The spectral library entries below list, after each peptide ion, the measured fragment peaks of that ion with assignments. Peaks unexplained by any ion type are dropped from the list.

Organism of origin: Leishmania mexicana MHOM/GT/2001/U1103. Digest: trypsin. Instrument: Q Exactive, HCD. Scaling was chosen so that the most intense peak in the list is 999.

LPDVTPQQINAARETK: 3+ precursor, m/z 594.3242
183.149	330	a2
185.093	243	internal-PD-CO
187.108	220	internal-DV-CO
198.124	62	internal-PQ-CO
201.124	221	internal-VT
211.145	206	b2
213.087	960	internal-PD
215.103	184	internal-DV
226.119	521	internal-PQ
248.160	141	y2
312.155	476	internal-PDV
326.173	142	b3
354.177	362	internal-PQQ
397.245	66	a4
413.202	301	internal-PDVT
425.240	61	b4
526.288	82	b5
604.344	241	y5
605.330	60	b6-H2O
628.342	422	y11^2
675.374	336	y6
678.868	182	y12^2
772.395	233	y7-NH3
789.422	999	y7
885.473	78	y8-NH3
902.508	446	y8
1013.534	325	y9-NH3
1030.557	331	y9
1255.679	430	y11
Certainty: 0.99

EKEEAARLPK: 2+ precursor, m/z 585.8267
226.155	48	y2-H2O
240.134	609	b2-H2O
244.166	296	y2
258.146	40	b2
330.128	31	internal-EEA
369.178	57	b3-H2O
387.189	125	b3
448.250	60	y8-H2O^2
513.353	48	y4
521.307	133	y9^2
576.821	130	parent-H2O^2
655.425	477	y6
766.462	48	y7-H2O
784.463	455	y7
796.400	71	b7-H2O
895.496	144	y8-H2O
896.488	153	y8-NH3
913.509	999	y8
927.487	42	b8
Certainty: 0.99

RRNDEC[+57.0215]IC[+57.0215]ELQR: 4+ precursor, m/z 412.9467
263.130	99	b4-NH3^2
271.643	999	b4^2
286.151	327	y2-NH3
303.177	577	y2
336.164	598	b5^2
416.179	809	b6^2
416.261	625	y3
472.725	126	b7^2
525.251	146	b4-NH3
527.292	325	y4-H2O
542.280	111	b4
545.304	643	y4
617.258	91	b9^2
654.299	165	b5-NH3
705.333	262	y5
814.327	87	b6-NH3
Certainty: 0.99

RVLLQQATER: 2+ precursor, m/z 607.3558
239.151	63	b2-NH3
287.137	133	y2-NH3
388.184	79	y3-NH3
482.346	253	b4
593.384	66	b5-NH3
598.349	66	parent-H2O^2
598.841	999	parent-NH3^2
610.399	310	b5
715.345	78	y6-NH3
721.439	76	b6-NH3
732.360	235	y6
738.470	209	b6
809.507	170	b7
845.447	333	y7
910.548	143	b8
958.534	546	y8
1011.594	360	a9
1022.575	67	b9-NH3
1039.587	359	b9
1057.598	348	y9
Certainty: 0.99

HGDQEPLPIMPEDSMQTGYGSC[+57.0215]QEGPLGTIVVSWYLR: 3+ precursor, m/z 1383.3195
183.149	105	internal-PL-CO
195.088	48	b2
211.145	87	internal-PL
227.102	60	internal-EP
244.093	72	internal-DQ
268.165	62	internal-GPL
274.121	58	internal-SW
288.203	197	y2
289.096	76	internal-C[+57.0215]Q
292.105	98	b3-H2O
310.115	71	b3
325.187	57	internal-GPLG
342.131	103	internal-PED
369.212	69	internal-PLGT
438.174	119	b4
451.265	227	y3
567.216	737	b5
637.345	243	y4
664.273	213	b6
724.377	964	y5
749.357	272	a7
777.351	999	b7
823.444	493	y6
922.511	440	y7
959.490	231	a9
987.480	603	b9
1090.526	203	a10
1118.525	852	b10
1136.638	104	y9
1193.666	532	y10
1403.802	331	y12
1460.827	711	y13
1589.872	203	y14
1717.929	80	y15
Certainty: 0.99